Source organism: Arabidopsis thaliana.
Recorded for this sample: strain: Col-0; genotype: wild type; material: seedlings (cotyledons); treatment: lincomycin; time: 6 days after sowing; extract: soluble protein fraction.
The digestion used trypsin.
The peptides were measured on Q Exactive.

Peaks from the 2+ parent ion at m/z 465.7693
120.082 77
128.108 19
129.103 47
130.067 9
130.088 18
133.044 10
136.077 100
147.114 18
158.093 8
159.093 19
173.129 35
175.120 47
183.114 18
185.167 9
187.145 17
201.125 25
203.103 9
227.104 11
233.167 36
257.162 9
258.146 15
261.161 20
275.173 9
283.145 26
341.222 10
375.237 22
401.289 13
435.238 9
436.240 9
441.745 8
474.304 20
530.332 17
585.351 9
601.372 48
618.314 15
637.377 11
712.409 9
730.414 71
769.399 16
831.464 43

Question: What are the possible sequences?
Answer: VTEAELIR
Confidence: 99%

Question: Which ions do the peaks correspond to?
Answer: 730.41 y6+ | 601.37 y5+ | 175.12 y1+ | 831.46 y7+ | 173.13 a2+ | 201.13 b2+ | 183.11 b2-H2O+ | 530.33 y4+ | 401.29 y3+ | 712.41 y6-H2O+ | 158.09 y1-NH3+